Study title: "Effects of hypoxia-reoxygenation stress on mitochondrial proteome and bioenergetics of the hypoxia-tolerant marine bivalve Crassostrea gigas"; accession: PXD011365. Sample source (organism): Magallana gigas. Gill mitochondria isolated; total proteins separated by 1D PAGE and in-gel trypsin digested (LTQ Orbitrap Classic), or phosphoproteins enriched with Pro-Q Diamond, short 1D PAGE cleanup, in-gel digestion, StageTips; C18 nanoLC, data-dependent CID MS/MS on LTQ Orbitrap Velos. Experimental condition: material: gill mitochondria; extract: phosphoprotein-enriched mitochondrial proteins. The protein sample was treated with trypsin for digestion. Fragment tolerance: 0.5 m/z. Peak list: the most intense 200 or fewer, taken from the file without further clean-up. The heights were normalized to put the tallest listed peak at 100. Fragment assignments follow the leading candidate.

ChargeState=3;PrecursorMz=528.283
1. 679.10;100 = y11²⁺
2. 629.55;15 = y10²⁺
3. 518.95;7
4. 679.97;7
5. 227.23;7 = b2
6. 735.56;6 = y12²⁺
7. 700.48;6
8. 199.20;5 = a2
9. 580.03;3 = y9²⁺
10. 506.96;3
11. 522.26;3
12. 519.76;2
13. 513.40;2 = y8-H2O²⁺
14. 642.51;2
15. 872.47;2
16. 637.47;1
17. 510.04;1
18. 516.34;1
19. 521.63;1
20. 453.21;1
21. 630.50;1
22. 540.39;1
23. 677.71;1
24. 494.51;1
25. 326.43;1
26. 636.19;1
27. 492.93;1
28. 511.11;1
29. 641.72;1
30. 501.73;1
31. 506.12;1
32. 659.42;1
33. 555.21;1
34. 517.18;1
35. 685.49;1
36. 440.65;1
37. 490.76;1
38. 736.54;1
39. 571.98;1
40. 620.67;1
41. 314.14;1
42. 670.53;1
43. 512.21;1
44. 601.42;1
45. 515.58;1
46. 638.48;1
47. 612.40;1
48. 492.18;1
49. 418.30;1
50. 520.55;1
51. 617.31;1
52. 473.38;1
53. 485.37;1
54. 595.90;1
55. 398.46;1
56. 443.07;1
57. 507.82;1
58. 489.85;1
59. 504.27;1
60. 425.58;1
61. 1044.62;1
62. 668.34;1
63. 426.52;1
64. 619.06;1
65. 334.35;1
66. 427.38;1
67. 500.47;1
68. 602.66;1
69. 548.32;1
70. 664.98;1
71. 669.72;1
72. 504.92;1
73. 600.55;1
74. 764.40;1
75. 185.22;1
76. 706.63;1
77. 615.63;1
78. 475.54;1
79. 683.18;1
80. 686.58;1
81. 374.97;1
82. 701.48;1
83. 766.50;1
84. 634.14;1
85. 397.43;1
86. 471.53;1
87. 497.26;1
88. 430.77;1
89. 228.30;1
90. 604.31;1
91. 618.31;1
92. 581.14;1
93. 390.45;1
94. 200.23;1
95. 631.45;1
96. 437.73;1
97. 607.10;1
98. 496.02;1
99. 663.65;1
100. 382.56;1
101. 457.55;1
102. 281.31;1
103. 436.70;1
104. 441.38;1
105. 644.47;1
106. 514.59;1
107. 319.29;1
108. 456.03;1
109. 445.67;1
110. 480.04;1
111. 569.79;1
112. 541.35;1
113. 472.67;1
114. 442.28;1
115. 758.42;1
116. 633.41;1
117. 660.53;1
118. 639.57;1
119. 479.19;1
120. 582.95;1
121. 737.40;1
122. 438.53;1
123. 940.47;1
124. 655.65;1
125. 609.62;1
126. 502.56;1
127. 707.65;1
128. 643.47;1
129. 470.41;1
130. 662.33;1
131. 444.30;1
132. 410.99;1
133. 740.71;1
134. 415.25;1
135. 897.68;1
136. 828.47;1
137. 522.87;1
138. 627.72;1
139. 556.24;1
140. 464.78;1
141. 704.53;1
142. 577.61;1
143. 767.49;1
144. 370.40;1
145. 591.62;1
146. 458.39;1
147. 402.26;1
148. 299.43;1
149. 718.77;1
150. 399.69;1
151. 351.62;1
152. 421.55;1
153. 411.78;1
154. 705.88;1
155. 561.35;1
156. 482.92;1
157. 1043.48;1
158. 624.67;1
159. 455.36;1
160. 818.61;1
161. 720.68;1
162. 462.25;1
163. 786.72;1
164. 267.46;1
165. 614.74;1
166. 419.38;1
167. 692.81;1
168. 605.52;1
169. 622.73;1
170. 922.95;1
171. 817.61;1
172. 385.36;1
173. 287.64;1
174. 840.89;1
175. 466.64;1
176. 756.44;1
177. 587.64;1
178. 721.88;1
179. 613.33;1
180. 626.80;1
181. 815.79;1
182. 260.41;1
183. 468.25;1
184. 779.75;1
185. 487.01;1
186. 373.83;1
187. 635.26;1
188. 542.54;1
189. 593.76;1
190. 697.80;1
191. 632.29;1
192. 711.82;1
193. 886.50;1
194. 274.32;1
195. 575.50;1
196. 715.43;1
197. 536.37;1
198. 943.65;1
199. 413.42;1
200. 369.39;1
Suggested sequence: LLVVDPETDKYYK
Est. probability: 99%
Mods: none; Intensity explained: 55%; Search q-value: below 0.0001; Stretches of unproven order: D5-K13